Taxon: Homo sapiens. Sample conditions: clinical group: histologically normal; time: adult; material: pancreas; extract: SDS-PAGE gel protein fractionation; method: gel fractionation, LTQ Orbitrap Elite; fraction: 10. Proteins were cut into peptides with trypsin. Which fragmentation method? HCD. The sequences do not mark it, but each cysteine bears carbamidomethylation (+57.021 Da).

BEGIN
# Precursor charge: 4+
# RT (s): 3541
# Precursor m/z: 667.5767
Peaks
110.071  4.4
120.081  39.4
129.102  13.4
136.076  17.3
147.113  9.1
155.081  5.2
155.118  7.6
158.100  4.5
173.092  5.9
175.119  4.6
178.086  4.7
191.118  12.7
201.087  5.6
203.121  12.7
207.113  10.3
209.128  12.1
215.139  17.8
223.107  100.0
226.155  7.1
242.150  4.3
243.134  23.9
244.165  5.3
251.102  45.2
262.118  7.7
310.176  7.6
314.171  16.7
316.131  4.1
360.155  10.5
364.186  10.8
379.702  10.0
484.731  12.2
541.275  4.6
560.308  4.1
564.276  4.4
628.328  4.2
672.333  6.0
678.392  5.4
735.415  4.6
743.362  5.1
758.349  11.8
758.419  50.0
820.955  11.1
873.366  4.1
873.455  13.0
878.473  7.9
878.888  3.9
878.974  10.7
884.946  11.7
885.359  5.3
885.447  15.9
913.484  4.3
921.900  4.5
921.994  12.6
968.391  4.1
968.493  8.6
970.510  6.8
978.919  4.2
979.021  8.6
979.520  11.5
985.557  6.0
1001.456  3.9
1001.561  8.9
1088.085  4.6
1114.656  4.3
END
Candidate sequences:
* SYLEAFNSN(deam)GNNLQLKDPTCRPK: possible
* SYLEAFN(deam)SNGNNLQLKDPTCRPK: unlikely
* SYLEAFNSNGNN(deam)LQLKDPTCRPK: unlikely
* SYLEAFNSNGN(deam)NLQLKDPTCRPK: unlikely
Species: Homo sapiens
Neutral mass: 2666.278 Da
Marked peaks (top candidate):
m/z 120.081: imm. F
m/z 129.102: y1-18
m/z 136.076: imm. Y
m/z 147.113: y1
m/z 223.107: a2
m/z 226.155: y2-18
m/z 244.165: y2
m/z 251.102: b2
m/z 314.171: int(LEA)
m/z 364.186: b3
m/z 379.702: y6^2+